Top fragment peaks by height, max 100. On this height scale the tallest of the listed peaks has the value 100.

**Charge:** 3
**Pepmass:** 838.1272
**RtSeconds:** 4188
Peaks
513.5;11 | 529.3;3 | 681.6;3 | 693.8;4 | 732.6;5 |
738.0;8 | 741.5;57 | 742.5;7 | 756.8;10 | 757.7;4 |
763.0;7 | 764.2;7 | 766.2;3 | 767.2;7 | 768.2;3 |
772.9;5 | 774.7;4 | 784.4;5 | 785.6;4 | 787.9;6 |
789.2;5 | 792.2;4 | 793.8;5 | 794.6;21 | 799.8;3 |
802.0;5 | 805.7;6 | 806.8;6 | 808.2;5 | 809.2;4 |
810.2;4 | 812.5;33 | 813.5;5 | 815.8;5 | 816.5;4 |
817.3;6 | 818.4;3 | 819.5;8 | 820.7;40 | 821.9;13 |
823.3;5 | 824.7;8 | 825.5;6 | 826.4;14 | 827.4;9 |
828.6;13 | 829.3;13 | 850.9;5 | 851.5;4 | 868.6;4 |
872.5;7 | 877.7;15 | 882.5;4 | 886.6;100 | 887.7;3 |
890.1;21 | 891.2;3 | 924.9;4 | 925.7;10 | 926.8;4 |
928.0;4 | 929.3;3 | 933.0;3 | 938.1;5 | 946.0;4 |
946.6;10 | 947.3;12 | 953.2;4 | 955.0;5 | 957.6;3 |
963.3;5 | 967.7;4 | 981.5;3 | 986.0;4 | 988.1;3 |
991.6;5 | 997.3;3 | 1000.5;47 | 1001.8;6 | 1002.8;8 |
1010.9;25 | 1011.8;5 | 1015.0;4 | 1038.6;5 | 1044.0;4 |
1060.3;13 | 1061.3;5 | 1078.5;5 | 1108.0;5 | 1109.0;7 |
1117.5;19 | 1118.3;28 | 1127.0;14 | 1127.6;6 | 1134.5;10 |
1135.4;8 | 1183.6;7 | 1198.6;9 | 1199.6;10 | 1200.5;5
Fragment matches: 886.6 = b(16)^2, 741.5 = y(7), 1000.5 = b(18)^2, 812.5 = y(8), 1118.3 = b(21)-H2O^2, 877.7 = b(16)-H2O^2, 826.4 = b(7), 1127.0 = b(21)^2, 513.5 = y(5), 925.7 = y(9) or b(8), 1134.5 = y(21)^2, 827.4 = b(7)+i, 742.5 = y(7)+i, 813.5 = y(8)+i
Top candidate: LMPVKQEVDM[Oxidation]SSLILAPMPGVLK, probability 95%; or LM[Oxidation]PVKQEVDMSSLILAPMPGVLK, probability 5%
Modifications: oxidation on M10; Calculated mass: 2511.3515 Da; Share of listed intensity explained: 38%; Order not shown by the fragments: L1-M2, P3-E7, V8-L15, P17-M18, P19-V21, L22-K23

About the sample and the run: Material from Magallana gigas was analysed. The sample: material: gill mitochondria. The peptides come from proteins digested with trypsin. For these spectra the fragmentation method was CID. Fragment tolerance: 0.5 m/z.